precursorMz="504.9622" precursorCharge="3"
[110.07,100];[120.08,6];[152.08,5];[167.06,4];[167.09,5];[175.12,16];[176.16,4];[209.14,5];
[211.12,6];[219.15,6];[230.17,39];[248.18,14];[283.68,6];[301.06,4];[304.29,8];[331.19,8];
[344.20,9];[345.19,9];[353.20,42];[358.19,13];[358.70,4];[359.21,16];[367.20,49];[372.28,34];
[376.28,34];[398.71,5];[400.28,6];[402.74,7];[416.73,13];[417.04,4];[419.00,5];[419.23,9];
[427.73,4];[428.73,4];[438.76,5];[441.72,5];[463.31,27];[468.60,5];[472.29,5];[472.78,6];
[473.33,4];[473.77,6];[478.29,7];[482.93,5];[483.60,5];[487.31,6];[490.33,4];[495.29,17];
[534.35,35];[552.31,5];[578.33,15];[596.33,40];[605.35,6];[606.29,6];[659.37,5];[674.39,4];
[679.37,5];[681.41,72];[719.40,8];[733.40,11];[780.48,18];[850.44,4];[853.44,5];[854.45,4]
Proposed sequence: [TMT6plex]-HGATHVFASK[TMT6plex] [0.99]
Formula: C63[13C]8H111N17[15N]2O17 | Monoisotopic mass: 1511.8614 Da | Precursor mass error: +2.2 ppm | Species: Rattus norvegicus
Interpreted peaks:
m/z 110.07: immonium H
m/z 120.08: immonium F
m/z 230.17: tag ion
m/z 358.19: b5-H2O++
m/z 367.20: b5++
m/z 376.28: y1
m/z 416.73: b6++
m/z 463.31: y2
m/z 495.29: b3
m/z 534.35: y3
m/z 578.33: b4-H2O
m/z 596.33: b4
m/z 681.41: y4
m/z 733.40: b5
m/z 780.48: y5

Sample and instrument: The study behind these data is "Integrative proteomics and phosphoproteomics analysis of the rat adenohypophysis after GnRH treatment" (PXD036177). The sample was sourced from Rattus norvegicus. Sample conditions: material: adenohypophysis; multiplexed conditions: negative control and GnRH (gonadorelin) treated. Proteins were subjected to digestion with trypsin. The instrument in this experiment was Q Exactive HF; ions were fragmented by HCD.